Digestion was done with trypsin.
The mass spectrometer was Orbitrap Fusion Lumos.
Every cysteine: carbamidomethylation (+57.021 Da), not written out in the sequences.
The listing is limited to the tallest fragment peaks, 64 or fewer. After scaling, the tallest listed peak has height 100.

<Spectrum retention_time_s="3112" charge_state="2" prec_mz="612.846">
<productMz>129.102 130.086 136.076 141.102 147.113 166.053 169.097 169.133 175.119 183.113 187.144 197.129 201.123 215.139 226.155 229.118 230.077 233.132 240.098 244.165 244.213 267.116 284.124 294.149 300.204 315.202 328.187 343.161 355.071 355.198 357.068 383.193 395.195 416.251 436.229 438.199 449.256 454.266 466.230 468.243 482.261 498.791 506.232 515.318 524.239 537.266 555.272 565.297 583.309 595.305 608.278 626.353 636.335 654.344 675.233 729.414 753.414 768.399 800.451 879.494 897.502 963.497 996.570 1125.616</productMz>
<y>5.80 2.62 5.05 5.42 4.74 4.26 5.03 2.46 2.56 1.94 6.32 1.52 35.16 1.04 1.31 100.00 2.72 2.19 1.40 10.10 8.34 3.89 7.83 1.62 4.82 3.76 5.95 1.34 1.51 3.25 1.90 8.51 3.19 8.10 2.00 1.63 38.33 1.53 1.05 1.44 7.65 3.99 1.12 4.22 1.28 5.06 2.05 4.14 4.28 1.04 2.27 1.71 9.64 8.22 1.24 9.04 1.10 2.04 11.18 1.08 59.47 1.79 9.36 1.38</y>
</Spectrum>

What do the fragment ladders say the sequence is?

For precursor m/z 612.846 and charge 2+: neutral mass 1223.677 Da.

From a start of water plus a proton (19.018), the y ions read from the C-terminal end:
y1 147.113: +128.095 = K
y2 244.165: +97.052 = P
y3 315.202: +71.037 = A
y4 416.251: +101.049 = T
y5 515.318: +99.067 = V
y7 729.414: +214.096 = a mass that would fit D + V
y8 800.451: +71.037 = A
y9 897.502: +97.051 = P
y10 996.570: +99.068 = V
y11 1125.616: +129.046 = E
Difference between MH+ and the last y ion: 99.07 = V

b series read N-terminus first; origin at a proton (1.007):
b2 229.118: +228.111 = a mass that would fit D + L/I, or E + V, or M + P
b3 328.187: +99.069 = V

The steps fix VEVPA[214.096]VTAPK, where a mass stands for residues that they leave open.

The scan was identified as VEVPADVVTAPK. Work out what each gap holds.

214.096 Da is DV, whose residues add up to 214.095.
The whole peptide comes to 1223.676 Da, against 1223.677 measured.

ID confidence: almost certain, 99%
Fragment annotation: 129.102: y1-H2O | 130.086: y1-NH3 | 141.102: internal PA-CO | 147.113: y1 | 169.097: internal PA | 169.133: internal VP-CO | 197.129: internal VP | 201.123: a2 | 226.155: y2-H2O | 229.118: b2 | 244.165: y2 | 284.124: internal PAD | 315.202: y3 | 328.187: b3 | 383.193: internal VPAD | 416.251: y4 | 449.256: y9²⁺ | 482.261: internal PADVV | 498.791: y10²⁺ | 515.318: y5 | 583.309: internal PADVVT | 729.414: y7 | 800.451: y8 | 879.494: y9-H2O | 897.502: y9 | 996.570: y10 | 1125.616: y11